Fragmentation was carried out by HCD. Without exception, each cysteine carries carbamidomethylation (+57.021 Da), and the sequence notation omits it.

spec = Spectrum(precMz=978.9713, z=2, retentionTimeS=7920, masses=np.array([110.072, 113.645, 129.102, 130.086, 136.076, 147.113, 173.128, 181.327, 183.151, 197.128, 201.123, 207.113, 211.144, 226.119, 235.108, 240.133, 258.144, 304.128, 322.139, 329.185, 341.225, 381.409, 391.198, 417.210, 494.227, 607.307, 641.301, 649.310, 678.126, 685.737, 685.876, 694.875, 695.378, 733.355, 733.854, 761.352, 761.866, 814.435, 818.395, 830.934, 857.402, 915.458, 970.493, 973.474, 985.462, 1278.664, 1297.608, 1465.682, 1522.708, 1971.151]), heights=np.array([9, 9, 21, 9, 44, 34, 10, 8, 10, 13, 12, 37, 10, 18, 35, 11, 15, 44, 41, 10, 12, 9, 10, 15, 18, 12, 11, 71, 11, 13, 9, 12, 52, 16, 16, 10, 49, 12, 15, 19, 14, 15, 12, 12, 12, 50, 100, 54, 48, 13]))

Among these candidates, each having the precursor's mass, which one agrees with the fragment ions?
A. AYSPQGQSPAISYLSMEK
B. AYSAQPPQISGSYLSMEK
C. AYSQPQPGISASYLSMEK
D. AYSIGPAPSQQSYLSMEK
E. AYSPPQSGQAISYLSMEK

D, peptide AYSIGPAPSQQSYLSMEK.

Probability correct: 99%
Assigned peaks: 129.10 = y1-H2O+; 130.09 = y1-NH3+; 136.08 = immonium Y; 147.11 = y1+; 173.13 = internal SI-CO; 201.12 = internal SI; 207.11 = a2+; 226.12 = internal GPA; 235.11 = b2+; 258.14 = y2-H2O+; 304.13 = b3-H2O+; 322.14 = b3+; 417.21 = b4-H2O+; 494.23 = y4+; 607.31 = y5+; 649.31 = y11++; 733.36 = y13++; 733.85 = y13++ M+1; 761.87 = y14++; 818.40 = y15++; 857.40 = y7+; 985.46 = y8+; 1297.61 = y11+; 1465.68 = y13+; 1522.71 = y14+